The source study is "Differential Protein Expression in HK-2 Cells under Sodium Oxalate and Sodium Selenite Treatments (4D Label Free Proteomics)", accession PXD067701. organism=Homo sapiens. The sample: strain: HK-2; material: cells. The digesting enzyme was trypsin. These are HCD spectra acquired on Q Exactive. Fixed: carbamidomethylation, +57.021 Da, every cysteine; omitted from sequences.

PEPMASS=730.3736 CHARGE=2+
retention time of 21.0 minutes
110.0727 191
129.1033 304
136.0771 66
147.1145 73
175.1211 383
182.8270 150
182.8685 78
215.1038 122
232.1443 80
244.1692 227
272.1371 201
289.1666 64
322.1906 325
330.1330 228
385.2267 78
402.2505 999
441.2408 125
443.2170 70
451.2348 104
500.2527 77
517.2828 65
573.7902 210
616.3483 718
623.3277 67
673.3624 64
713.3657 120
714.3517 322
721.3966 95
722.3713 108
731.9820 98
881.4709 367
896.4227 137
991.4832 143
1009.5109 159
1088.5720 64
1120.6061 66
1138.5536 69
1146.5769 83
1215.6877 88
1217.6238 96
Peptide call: DVVHLDSEKDFR (confidence 0.99)
Modified residues: none
Calculated mass: 1458.7103 Da
Precursor error: +15.3 ppm
Backbone bonds with an ion: 6 of 11
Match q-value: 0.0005
From protein: Protein disulfide-isomerase A5 (PDIA5, Q14554)
Taxon: Homo sapiens
Residues the ladder does not order: D1-V2, D6-D10
Annotated peaks:
110.0727 191 = Imm-H
129.1033 304 = none
136.0771 66 = none
147.1145 73 = none
175.1211 383 = y1
182.8270 150 = none
182.8685 78 = none
215.1038 122 = b2
232.1443 80 = none
244.1692 227 = none
272.1371 201 = none
289.1666 64 = none
322.1906 325 = y2
330.1330 228 = none
385.2267 78 = none
402.2505 999 = none
441.2408 125 = none
443.2170 70 = none
451.2348 104 = b4
500.2527 77 = none
517.2828 65 = none
573.7902 210 = y9 2+
616.3483 718 = none
623.3277 67 = y10 2+
673.3624 64 = none
713.3657 120 = none
714.3517 322 = none
721.3966 95 = none
722.3713 108 = none
731.9820 98 = none
881.4709 367 = none
896.4227 137 = y7
991.4832 143 = y8-H2O
1009.5109 159 = y8
1088.5720 64 = none
1120.6061 66 = none
1138.5536 69 = b10
1146.5769 83 = y9
1215.6877 88 = none
1217.6238 96 = none